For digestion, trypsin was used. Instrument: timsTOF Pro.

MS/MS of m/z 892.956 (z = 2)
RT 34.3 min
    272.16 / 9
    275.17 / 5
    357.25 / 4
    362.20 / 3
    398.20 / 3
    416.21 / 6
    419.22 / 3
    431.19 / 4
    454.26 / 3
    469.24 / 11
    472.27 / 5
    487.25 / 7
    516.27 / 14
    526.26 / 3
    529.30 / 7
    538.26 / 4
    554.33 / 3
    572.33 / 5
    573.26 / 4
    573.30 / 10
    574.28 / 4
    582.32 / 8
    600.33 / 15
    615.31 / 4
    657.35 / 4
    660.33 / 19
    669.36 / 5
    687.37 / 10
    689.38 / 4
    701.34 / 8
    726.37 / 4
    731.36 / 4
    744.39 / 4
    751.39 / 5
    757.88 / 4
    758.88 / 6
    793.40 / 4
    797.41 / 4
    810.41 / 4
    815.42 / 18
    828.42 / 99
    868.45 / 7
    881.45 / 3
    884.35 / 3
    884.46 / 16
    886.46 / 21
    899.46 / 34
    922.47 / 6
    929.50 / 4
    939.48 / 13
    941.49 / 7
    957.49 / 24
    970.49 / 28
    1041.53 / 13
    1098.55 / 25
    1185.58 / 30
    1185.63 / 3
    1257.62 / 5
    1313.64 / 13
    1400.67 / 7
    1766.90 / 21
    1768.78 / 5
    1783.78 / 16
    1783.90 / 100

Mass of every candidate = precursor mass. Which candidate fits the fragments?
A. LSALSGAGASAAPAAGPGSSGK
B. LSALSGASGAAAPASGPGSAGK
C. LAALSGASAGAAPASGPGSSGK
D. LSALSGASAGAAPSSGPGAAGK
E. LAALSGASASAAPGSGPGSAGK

Option B. Matched fragment ions of the b and y series: 16 for A, 24 for B, 1 for C, 17 for D and 6 for E.

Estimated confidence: 99%
Labelled peaks: 272.16 (b3); 275.17 (y3); 362.20 (y4); 419.22 (y5); 454.26 (b5-H2O); 472.27 (b5); 516.27 (y6); 529.30 (b6); 572.33 (a7); 573.30 (y7); 582.32 (b7-H2O); 600.33 (b7); 660.33 (y8); 669.36 (b8-H2O); 687.37 (b8); 726.37 (b9-H2O); 731.36 (y9); 744.39 (b9); 797.41 (b10-H2O); 810.41 (y10-H2O); 815.42 (b10); 828.42 (y10); 868.45 (b11-H2O); 881.45 (y11-H2O); 886.46 (b11); 899.46 (y11); 929.50 (a12); 939.48 (b12-H2O); 957.49 (b12); 970.49 (y12); 1041.53 (y13); 1098.55 (y14); 1185.58 (y15); 1313.64 (y17); 1400.67 (y18)